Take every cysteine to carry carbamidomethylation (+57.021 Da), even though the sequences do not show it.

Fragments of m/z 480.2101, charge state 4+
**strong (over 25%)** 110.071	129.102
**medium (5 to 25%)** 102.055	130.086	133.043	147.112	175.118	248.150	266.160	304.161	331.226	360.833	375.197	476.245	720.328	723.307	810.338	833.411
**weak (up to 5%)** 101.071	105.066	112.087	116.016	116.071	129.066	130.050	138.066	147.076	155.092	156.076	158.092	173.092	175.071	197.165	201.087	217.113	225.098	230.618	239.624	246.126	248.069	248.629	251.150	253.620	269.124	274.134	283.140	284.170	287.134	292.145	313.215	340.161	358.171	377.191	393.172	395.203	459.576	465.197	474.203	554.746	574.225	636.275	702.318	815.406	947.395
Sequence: HKEESSCIHSSCTAER (99%)
Chemical formula: C74H120N26O30S2 | Monoisotopic mass: 1916.8105 Da | Precursor mass error: +0.4 ppm | Matched intensity: 66%
Ion assignments:
imm. E	102.055
imm. H	110.071
imm. R-NH3	112.087
imm. C(cam)	133.043
internal-SS-CO	147.076
y1-NH3	158.092
internal-TA	173.092
internal-SS	175.071
y1	175.118
internal-AE	201.087
internal-HS	225.098
internal-SC	248.069
b2-H2O	248.150
internal-IH	251.150
b4-H2O^2	253.620
b2	266.160
y2-NH3	287.134
y2	304.161
y3-NH3	358.171
y3	375.197
b3-H2O	377.191
b3	395.203
y8-H2O^2	465.197
y8^2	474.203
y4	476.245
b9^2	554.746
y5	636.275
y6	723.307
y7	810.338
y8	947.395

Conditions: The sample is from Rattus norvegicus. Conditions of this sample: method: nanoLC-MS/MS, data-dependent acquisition, label-free. Proteins were digested with trypsin.